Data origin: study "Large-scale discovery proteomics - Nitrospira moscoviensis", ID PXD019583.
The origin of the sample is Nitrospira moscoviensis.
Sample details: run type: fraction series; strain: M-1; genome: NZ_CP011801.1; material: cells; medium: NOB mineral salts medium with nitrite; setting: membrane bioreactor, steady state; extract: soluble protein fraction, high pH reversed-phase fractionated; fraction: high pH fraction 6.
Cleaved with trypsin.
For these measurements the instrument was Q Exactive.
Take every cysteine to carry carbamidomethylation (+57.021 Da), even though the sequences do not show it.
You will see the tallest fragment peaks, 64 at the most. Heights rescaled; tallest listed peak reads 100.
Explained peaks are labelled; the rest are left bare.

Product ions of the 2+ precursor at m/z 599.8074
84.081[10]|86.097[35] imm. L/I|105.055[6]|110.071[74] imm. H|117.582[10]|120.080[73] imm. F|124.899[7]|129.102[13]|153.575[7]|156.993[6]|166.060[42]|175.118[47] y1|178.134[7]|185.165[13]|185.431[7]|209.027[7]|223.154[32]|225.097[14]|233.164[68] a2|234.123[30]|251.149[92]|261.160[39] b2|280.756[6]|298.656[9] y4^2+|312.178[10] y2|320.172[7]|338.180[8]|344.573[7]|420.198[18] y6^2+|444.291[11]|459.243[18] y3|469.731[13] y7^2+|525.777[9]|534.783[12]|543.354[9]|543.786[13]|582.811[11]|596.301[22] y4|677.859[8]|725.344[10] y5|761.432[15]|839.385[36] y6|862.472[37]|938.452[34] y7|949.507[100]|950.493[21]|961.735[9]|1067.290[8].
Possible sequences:
#1 FLVNEHFHR	0.99
Modifications: none; Calculated mass: 1197.6043 Da; Error: -3.4 ppm; Backbone bonds with an ion: 7 of 8; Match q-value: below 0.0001; Protein: Putative Sugar nucleotidyltransferase (NITMOv2_0604, A0A0K2G7Y4); Protein's organism: Nitrospira moscoviensis; Order taken from the database: F1-L2
Probable co-eluting peptide: LHSTSMVLVGR (2+), giving b2 (251.15) | b3 (338.18) | y4 (444.29) | y7 (761.43) | y8 (862.47) | y9 (949.51)